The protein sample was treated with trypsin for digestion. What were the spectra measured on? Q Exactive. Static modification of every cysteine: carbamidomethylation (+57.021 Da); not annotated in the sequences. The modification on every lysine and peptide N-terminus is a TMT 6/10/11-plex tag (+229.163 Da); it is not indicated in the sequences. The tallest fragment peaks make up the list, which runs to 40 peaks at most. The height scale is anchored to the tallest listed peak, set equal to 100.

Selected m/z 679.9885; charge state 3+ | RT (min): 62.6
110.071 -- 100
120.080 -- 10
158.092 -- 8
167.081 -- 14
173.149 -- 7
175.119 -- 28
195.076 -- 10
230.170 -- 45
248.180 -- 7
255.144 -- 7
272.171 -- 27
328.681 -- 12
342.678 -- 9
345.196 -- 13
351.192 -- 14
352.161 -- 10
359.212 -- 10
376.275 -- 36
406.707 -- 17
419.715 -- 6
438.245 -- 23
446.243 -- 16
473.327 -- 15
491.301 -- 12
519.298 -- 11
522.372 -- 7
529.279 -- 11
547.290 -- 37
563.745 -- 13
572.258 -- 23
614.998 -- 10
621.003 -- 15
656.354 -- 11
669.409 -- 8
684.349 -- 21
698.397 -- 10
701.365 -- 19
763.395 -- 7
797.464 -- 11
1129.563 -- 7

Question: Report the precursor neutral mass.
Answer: The calculation (m/z − 1.00728) × 3 returns 2036.944 Da.

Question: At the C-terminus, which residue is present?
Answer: Arginine [R].

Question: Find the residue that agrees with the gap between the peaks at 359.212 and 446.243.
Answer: The step is 87.031; serine (S) has residue mass 87.032 and matches it.

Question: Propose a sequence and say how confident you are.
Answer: {"ESTHQSEDVFLPS[+79.9663]PR": "99%"}

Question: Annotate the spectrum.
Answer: {"110.071": "immonium H", "120.080": "immonium F", "158.092": "y1-NH3", "175.119": "y1", "230.170": "tag ion", "255.144": "y2-NH3", "272.171": "y2", "342.678": "b4 2+", "359.212": "b1", "406.707": "b5 2+", "438.245": "y4-H3PO4", "446.243": "b2", "519.298": "a3", "529.279": "b3-H2O", "547.290": "b3", "563.745": "b8-NH3 2+", "572.258": "b8 2+", "656.354": "a4", "684.349": "b4", "698.397": "y6-H3PO4", "797.464": "y7-H3PO4"}

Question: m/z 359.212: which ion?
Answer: The peak at m/z 359.212 is the ion b1, which here means the first residue (E), charge 1+.